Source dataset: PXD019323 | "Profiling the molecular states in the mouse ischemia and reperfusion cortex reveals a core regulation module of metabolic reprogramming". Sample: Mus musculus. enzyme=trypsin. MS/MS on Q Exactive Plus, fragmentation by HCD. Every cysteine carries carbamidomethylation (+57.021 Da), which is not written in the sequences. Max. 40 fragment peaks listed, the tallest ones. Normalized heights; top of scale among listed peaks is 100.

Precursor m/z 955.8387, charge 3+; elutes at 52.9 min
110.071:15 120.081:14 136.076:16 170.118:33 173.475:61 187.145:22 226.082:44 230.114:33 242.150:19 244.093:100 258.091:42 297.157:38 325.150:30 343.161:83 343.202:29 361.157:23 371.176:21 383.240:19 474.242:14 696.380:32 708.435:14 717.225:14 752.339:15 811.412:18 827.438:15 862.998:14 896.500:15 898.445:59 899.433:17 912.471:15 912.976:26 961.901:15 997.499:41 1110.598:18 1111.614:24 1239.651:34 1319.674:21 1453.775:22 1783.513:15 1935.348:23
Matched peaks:
m/z 383.240: y3
m/z 696.380: y6
m/z 811.412: y7
m/z 898.445: y8
m/z 997.499: y9
m/z 1110.598: y10
m/z 1239.651: y11
m/z 1453.775: y12
m/z 912.471: y15 2+
m/z 244.093: b2
m/z 343.161: b3
m/z 226.082: b2-H2O
m/z 325.150: b3-H2O
m/z 230.114: TQ internal
m/z 242.150: QI internal
m/z 258.091: PC internal
m/z 361.157: MTQ internal
m/z 371.176: LPC internal
m/z 474.242: IMTQ internal
m/z 827.438: PCIK[hydroxyisobutyryl]EL internal
m/z 110.071: imm H
m/z 912.976: y15 2+ iso1
Plausible peptides: {"ENVIMTQILPCIK[hydroxyisobutyryl]ELVSDANQHVK": "40%"}
Precursor neutral mass: 2864.494 Da